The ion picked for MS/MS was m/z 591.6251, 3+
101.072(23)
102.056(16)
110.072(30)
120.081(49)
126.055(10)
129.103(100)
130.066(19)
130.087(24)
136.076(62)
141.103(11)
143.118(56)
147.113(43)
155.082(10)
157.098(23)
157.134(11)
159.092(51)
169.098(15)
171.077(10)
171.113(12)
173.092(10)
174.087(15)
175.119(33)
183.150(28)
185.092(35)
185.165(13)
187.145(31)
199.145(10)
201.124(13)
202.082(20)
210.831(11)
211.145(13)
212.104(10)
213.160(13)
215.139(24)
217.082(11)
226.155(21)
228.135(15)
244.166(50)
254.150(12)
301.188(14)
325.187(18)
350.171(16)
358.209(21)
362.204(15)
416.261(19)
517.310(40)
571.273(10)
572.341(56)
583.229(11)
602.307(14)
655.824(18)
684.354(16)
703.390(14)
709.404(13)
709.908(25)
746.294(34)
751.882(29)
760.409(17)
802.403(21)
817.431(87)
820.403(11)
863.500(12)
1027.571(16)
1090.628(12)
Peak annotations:
mz,ion
175.119,y1
416.261,y3
517.310,y4
703.390,y5
760.409,y6
817.431,y7
1027.571,y9
202.082,b2
746.294,b7
174.087,a2
228.135,internal LGG
325.187,internal PLGG
101.072,Q immonium
102.056,E immonium
159.092,W immonium
Interpretation: NSGDKDEPLGGWTIQR [very strong, 99%]
Mods: none | Backbone bonds with an ion: 8 of 15 | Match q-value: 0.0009 | Source protein: Lamin-A-like isoform X2 (LOC116306100, A0A6P8IXY5) | Protein positions: 456-471 | Specificity: one end was not made by the enzyme | Stretches of unproven order: N1-S2, G3-E7, P8-L9, I14-Q15

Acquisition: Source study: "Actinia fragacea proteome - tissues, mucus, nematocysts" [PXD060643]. The sample under study is from Actinia fragacea. The sample: extract: SDT buffer protein extract, trypsin digest. Enzyme used for proteolysis: trypsin. The instrument in this experiment was Q Exactive HF; ions were fragmented by HCD.